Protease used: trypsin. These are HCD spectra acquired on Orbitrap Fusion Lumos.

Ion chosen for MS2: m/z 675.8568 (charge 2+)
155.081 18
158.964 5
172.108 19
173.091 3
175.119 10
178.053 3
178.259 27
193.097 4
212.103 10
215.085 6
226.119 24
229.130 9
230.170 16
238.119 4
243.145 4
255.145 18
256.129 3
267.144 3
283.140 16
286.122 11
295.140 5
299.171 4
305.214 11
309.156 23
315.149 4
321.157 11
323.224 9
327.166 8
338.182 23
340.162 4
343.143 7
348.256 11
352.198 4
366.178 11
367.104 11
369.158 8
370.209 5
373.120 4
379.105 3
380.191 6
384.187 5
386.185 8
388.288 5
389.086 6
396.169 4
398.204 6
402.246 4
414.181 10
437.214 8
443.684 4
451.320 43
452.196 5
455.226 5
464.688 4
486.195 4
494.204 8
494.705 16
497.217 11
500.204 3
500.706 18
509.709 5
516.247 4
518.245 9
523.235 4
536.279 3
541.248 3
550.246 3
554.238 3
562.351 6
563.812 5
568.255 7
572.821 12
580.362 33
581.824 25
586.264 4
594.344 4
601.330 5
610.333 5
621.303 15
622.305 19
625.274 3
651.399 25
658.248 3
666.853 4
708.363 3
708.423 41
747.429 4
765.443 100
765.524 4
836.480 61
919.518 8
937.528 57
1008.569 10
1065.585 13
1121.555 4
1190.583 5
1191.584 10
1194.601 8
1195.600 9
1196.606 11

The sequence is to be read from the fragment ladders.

Precursor at m/z 675.8568 and 2+, hence neutral mass 1349.699 Da.

Reading the y ions from the C-terminus, with water plus a proton (19.018) as the start:
y1 451.320: +432.302 = K(+304.21)
y2 580.362: +129.042 = E
y3 651.399: +71.037 = A
y4 708.423: +57.024 = G
y5 765.443: +57.020 = G
y6 836.480: +71.037 = A
y7 937.528: +101.048 = T
y8 1008.569: +71.041 = A
y9 1065.585: +57.016 = G
Delta mass, final y ion to intact peptide (MH+): 285.12 = a stretch that the mass alone does not identify

b series, N-terminal residue first, counted from a proton (1.007):
b? 286.122: +285.115 = a stretch that the mass alone does not identify
b? 343.143: +57.021 = G
b? 414.181: +71.038 = A
b? 586.264: +172.083 = possibly A + T

Putting the steps together: <285.115>GATAGGAEK(tmtpro). This is not a full sequence.

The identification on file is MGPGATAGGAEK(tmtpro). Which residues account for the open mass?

MGP accounts for the 285.115 gap (calc. 285.115).
Whole peptide: calculated 1349.693 Da, measured 1349.699.

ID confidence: near certain, 99%
Ion assignments: [(765.44, "y5"), (836.48, "y6"), (937.53, "y7"), (451.32, "y1"), (708.42, "y4"), (580.36, "y2"), (651.40, "y3"), (581.82, "y10^2"), (226.12, "PGA internal"), (155.08, "GP internal"), (283.14, "GPGA internal"), (1065.59, "y9"), (572.82, "y10-H2O^2"), (497.22, "b6-H2O"), (286.12, "b3"), (305.21, "intact tag"), (1008.57, "y8"), (414.18, "b5"), (212.10, "GPG internal"), (327.17, "PGAT internal"), (919.52, "y7-H2O"), (386.19, "a5"), (343.14, "b4"), (568.26, "b7-H2O"), (562.35, "y2-H2O"), (398.20, "PGATA internal"), (610.33, "y11^2"), (455.23, "PGATAG internal"), (601.33, "y11-H2O^2"), (666.85, "prec-H2O^2"), (396.17, "b5-H2O"), (586.26, "b7"), (315.15, "a4"), (747.43, "y5-H2O"), (173.09, "AT internal"), (625.27, "b8-H2O")]